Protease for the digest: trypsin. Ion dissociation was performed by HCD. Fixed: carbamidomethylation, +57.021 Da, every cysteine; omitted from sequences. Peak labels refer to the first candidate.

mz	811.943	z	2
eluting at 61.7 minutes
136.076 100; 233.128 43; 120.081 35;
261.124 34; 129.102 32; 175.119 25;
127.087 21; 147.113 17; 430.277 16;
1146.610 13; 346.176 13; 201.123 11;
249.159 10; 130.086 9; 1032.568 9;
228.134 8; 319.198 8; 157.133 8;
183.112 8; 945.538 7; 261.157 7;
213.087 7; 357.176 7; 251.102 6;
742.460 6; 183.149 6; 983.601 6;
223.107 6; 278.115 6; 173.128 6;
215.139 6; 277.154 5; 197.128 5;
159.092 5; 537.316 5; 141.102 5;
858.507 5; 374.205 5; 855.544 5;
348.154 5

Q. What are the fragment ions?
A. 175.12 [y1 +R] | 430.28 [y4 +AAL] | 858.51 [y8] | 945.54 [y9 +S] | 1032.57 [y10 +S] | 1146.61 [y11 +N] | 201.12 [b2 +LS] | 183.11 [b2-H2O] | 346.18 [b3-H2O] | 173.13 [a2] | 136.08 [Imm-Y]

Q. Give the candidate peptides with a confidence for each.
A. LSYLNSSSIIDAALR
Reliability: near certain

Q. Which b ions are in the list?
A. b2.

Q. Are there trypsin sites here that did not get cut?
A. Missed cleavages: none.